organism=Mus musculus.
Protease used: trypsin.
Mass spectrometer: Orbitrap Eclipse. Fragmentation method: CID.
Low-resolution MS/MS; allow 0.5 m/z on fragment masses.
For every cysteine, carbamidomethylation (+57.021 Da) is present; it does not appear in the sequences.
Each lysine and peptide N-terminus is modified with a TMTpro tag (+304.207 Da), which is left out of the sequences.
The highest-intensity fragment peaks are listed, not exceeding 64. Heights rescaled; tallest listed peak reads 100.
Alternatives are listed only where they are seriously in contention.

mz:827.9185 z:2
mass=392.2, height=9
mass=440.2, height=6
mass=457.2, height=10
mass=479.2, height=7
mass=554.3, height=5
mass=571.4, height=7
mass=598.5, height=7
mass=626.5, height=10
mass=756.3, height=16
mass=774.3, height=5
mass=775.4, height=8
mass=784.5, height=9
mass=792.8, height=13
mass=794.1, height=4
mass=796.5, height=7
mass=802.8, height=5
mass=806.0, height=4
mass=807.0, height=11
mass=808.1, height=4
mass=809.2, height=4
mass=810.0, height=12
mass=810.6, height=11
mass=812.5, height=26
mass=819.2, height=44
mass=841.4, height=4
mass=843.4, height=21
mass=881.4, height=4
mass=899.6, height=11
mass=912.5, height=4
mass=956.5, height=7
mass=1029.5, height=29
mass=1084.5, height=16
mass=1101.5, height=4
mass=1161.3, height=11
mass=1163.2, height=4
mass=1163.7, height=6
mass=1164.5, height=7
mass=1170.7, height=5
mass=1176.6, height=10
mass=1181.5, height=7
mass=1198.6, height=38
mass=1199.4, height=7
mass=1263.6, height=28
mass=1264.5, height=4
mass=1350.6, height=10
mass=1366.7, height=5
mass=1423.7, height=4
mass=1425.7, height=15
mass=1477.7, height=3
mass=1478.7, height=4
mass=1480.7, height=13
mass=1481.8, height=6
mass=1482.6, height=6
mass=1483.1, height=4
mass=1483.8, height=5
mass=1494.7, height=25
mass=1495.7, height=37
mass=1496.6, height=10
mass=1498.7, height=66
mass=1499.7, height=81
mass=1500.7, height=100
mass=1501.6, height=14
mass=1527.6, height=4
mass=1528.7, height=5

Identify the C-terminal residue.
It is arginine (R).

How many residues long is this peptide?
Peptide length = 12 residues.

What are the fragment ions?
819.2 [p-H2O²⁺], 1198.6 [b8], 1029.5 [y9], 1263.6 [y11], 812.5 [b4], 843.4 [y8], 1084.5 [b7], 756.3 [y7], 1480.7 [b11], 899.6 [b5], 457.2 [y4], 1176.6 [y10], 626.5 [b3], 392.2 [b1], 784.5 [a4], 479.2 [b2], 598.5 [a3], 571.4 [y5], 956.5 [b6], 1199.4 [b8 iso1], 1181.5 [b8-NH3], 440.2 [y4-NH3], 1481.8 [b11 iso1], 554.3 [y5-NH3], 1366.7 [b10], 1170.7 [a8], 1264.5 [y11 iso1], 881.4 [b5-H2O]

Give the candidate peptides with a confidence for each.
#1 SSFWSGQNPANR - confident

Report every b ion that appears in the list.
b1, b2, b3, b4, b5, b6, b7, b8, b10 and b11.

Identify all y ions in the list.
y4, y5, y7, y8, y9, y10 and y11.

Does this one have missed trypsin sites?
Zero missed sites.

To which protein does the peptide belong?
ABC transporter A subfamily member, A8a (Abca8a, A4PBQ7), residues 437 to 448.